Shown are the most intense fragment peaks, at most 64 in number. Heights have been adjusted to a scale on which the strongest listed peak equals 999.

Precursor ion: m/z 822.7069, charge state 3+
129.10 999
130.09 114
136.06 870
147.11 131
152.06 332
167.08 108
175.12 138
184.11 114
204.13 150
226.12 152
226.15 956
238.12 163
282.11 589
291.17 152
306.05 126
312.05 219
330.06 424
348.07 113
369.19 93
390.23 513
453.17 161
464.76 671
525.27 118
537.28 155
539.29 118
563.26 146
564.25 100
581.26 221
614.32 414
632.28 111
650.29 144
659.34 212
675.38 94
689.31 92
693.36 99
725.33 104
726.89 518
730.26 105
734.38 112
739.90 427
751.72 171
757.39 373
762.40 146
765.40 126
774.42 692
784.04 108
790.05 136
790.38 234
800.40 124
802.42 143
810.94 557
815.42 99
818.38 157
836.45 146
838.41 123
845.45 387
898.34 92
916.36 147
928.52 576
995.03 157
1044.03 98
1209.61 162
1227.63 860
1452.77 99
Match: S[Phospho]PDGNKS[Phospho]PAPKPSDLRPGDVSGK
P(correct): 0.99
Next best: none in contention
PTMs: phosphorylation on S1 and phosphorylation on S7 | Chemical formula: C97H162N30O41P2 | Calculated monoisotopic mass: 2465.0989 Da | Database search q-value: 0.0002 | Protein: Caldesmon 1 (Cald1, E9QA15) | Residues: 728-750 | Neutral mass: 2465.099 Da
Marked peaks: y1-H2O 129.10 | y1-NH3 130.09 | y1 147.11 | b2-H3PO4 167.08 | y2 204.13 | PK internal 226.15 | b3-H3PO4 282.11 | y3 291.17 | y4 390.23 | b5-H3PO4 453.17 | y9 2+ 464.76 | PKPSD internal 525.27 | b6-H3PO4 581.26 | y12 2+ 614.32 | y7 659.34 | y14 2+ 726.89 | y15 2+ 762.40 | prec-H3PO4 3+ 790.05 | prec-H3PO4 3+ 13C 790.38 | y16-NH3 2+ 802.42 | y16 2+ 810.94 | y8 815.42 | y17-H3PO4 2+ 845.45 | b9-H3PO4 916.36 | y9 928.52 | y20-H3PO4 2+ 995.03 | y20 2+ 1044.03 | y12-H2O 1209.61 | y12 1227.63 | y14 1452.77

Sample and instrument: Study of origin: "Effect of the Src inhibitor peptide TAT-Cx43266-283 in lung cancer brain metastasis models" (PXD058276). Sample from Mus musculus. Peptides were produced with trypsin as the protease. Mass spectrometer used: Q Exactive.